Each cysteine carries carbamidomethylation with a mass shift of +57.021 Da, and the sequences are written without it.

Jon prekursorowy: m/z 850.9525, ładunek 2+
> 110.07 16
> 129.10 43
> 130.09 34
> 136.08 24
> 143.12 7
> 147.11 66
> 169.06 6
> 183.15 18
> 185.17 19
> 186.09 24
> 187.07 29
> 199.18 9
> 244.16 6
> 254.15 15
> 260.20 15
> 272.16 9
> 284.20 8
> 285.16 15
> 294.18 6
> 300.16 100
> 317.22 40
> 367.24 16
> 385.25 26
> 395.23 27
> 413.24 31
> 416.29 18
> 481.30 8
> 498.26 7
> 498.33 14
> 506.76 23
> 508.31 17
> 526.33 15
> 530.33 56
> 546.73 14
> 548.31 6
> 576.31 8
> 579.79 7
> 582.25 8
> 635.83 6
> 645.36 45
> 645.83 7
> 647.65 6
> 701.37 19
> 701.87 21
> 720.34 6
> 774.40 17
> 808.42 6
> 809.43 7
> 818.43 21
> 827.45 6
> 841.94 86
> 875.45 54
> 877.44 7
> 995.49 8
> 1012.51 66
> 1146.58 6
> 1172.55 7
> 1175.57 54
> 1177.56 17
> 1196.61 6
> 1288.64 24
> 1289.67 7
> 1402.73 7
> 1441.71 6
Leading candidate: EGLLLYHTEN[+0.9840]NVGLK
Probability correct: 0.95
Modifications: deamidation on N10
Molecular formula: C76H121N19O25
Cleavages seen: 13 of 14
Protein's organism: Homo sapiens
Precursor neutral mass: 1699.890 Da
Fragment annotation:
* 110.07 = Imm-H
* 129.10 = y1-18
* 130.09 = y1-17
* 136.08 = Imm-Y
* 147.11 = y1
* 169.06 = b2-18
* 187.07 = b2
* 260.20 = y2
* 272.16 = a3
* 284.20 = internal-GLL
* 300.16 = b3
* 317.22 = y3
* 385.25 = a4
* 395.23 = b4-18
* 413.24 = b4
* 416.29 = y4
* 498.33 = a5
* 506.76 = y9^2+
* 508.31 = b5-18
* 526.33 = b5
* 530.33 = y5
* 635.83 = y11-18^2+
* 645.36 = y6
* 701.37 = y12^2+
* 701.87 = y12^2+ isotope
* 774.40 = y7
* 808.42 = b7-18
* 841.94 = precursor-18^2+
* 875.45 = y8
* 995.49 = y9-17
* 1012.51 = y9
* 1175.57 = y10
* 1288.64 = y11
* 1441.71 = b13

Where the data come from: Taxon: Homo sapiens. The protease used was trypsin. Precursors were fragmented using HCD.